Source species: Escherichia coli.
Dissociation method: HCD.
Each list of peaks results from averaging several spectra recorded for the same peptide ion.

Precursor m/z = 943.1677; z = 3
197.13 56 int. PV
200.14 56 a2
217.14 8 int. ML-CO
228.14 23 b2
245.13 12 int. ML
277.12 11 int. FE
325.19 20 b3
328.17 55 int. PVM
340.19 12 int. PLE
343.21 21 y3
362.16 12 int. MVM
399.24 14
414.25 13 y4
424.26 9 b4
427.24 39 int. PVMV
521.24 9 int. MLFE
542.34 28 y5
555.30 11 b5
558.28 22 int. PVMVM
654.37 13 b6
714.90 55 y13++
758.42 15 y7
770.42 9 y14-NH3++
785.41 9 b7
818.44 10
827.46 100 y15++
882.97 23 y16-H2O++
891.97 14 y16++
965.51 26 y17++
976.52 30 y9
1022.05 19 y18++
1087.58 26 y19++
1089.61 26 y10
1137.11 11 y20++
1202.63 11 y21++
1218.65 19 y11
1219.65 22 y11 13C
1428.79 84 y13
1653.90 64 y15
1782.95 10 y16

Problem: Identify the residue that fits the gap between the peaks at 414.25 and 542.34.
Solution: The difference is 128.09, which corresponds to lysine (K), residue mass 128.09.

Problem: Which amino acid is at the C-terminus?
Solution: The residue is arginine (R).

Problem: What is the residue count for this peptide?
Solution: 25 residues in total.

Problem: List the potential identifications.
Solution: NLPVMVMLFEPQPLELFATDKAPAR
Chance of being right: 0.99

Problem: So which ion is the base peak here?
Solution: m/z 827.46 is identified as y15++, representing the last 15 residues (PQPLELFATDKAPAR), charge 2+.